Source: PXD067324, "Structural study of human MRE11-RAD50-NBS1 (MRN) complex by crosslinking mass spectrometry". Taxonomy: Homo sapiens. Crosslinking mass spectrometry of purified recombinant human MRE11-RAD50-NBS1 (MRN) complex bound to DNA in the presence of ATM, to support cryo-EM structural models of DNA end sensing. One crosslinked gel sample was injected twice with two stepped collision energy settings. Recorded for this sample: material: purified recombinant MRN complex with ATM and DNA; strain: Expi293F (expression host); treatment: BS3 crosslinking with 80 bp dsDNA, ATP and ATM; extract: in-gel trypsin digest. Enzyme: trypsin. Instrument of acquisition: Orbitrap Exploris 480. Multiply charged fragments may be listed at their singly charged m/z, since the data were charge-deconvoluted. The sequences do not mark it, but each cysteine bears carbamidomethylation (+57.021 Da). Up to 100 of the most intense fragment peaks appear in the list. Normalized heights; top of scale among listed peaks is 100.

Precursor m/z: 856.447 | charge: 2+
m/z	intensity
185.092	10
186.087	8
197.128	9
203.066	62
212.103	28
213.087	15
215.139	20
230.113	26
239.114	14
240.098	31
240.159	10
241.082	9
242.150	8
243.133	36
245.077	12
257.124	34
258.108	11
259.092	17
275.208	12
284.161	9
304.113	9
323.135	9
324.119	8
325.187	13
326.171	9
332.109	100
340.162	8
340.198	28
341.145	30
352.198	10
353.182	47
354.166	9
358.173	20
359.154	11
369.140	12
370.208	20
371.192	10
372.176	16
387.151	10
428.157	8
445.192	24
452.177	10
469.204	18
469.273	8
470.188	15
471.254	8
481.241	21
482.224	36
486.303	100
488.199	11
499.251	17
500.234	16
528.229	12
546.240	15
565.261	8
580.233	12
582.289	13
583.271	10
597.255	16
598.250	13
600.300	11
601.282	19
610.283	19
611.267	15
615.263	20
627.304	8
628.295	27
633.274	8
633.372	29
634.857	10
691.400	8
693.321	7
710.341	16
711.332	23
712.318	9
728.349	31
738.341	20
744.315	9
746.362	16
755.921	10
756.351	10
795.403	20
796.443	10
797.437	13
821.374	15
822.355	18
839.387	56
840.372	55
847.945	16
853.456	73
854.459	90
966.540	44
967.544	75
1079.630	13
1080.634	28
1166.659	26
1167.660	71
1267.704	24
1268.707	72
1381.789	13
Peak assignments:
203.066,b_2
275.208,y_2
304.113,a_3
332.109,b_3
340.198,internal PNK
445.192,b_4
469.273,y_4-17
481.241,internal LGYF
486.303,y_4
528.229,b_5-18
546.240,b_5
615.263,b_6-18
633.274,b_6
633.372,y_5
728.349,b_7-18
746.362,b_7
853.456,y_7
966.540,y_8
1079.630,y_9
1166.659,y_10
1267.704,y_11
Top hit: SDELTSLLGYFPNKK - secure, 99%
Elemental formula: C78H122N18O25 | Backbone bonds with an ion: 10 of 14 | From protein: DNA repair protein RAD50 (RAD50, Q92878) | Position in protein: 560-574 | Termini: one end was not made by the enzyme